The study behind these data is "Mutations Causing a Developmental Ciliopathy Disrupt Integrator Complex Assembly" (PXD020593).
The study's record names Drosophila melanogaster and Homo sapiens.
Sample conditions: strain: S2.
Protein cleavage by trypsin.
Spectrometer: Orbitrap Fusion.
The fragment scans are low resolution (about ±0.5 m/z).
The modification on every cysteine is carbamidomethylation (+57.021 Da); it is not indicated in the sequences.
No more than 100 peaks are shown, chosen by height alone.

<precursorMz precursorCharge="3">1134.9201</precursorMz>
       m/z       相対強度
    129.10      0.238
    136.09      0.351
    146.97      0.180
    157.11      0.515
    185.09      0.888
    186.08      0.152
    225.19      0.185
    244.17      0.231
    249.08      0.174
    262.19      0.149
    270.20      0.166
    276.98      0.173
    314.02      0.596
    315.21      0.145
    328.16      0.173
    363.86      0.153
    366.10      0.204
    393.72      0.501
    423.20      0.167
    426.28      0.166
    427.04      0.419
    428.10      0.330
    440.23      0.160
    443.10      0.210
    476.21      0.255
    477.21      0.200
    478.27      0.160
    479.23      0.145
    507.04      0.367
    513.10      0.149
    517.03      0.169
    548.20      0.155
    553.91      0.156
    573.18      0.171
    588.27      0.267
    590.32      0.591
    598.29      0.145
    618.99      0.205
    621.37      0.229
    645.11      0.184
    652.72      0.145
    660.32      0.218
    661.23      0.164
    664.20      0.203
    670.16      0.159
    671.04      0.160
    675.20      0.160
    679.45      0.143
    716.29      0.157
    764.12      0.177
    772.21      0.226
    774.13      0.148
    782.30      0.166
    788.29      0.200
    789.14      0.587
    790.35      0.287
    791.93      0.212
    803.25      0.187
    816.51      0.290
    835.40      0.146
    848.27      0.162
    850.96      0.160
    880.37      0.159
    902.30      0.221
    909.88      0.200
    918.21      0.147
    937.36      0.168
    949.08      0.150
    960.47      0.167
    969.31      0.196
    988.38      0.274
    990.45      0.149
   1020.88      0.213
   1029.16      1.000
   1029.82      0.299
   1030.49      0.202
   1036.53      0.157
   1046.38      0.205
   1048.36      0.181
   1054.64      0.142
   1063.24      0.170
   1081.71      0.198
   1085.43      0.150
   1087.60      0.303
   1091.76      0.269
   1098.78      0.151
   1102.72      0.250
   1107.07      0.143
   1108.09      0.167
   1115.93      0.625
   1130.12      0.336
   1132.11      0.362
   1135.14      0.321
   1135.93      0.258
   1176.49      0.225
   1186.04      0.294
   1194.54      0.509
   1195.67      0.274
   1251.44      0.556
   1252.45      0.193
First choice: AIELYQALLESDPYRLDNVDTYSNLLFVK [99%]
Theoretical neutral mass: 3401.7395 Da | Bonds covered: 11 of 28 | Order not fixed by the main ion series: A1-I2, Q6-A7, S11-D12, P13-V19, D20-V28
Peak identities: 146.97: y1; 1029.16: y17++; 1130.12: y19++; 1194.54: y20++; 1251.44: y21++; 185.09: b2; 314.02: b3; 427.04: b4; 590.32: b5; 789.14: b7; 902.30: b8; 1102.72: b19++; 157.11: a2; 136.09: Y immonium